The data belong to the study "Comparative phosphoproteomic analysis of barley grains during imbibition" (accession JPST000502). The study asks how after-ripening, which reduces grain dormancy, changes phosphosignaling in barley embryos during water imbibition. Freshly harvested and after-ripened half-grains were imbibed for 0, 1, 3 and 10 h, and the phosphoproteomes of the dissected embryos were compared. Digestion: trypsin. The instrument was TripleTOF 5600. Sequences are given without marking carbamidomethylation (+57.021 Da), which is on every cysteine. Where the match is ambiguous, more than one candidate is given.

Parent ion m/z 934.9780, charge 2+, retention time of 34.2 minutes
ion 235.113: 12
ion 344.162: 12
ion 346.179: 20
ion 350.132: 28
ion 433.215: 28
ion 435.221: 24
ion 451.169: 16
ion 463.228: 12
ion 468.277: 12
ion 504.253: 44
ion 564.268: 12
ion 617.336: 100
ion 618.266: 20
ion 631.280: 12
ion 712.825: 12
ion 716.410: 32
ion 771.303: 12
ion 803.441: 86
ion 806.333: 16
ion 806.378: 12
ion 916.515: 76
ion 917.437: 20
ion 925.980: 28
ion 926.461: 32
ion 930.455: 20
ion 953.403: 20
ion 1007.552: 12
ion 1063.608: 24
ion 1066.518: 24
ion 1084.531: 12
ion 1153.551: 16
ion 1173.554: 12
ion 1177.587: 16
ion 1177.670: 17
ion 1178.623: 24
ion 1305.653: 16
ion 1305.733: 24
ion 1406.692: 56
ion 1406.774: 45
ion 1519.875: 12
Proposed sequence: FSDITQNFLSVLASNGR [99%]
Modifications: none
Error: -0.7 ppm
Bonds covered: 10 of 16
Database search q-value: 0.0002
Measured neutral mass: 1867.941 Da
Identified fragments: 346.179 y3 | 433.215 y4 | 504.253 y5 | 617.336 y6 | 716.410 y7 | 803.441 y8 | 916.515 y9 | 1063.608 y10 | 350.132 b3 | 564.268 b5 | 806.378 b7 | 1066.518 b9 | 1153.551 b10 | 925.980 precursor-H2O 2+ | 926.461 precursor-NH3 2+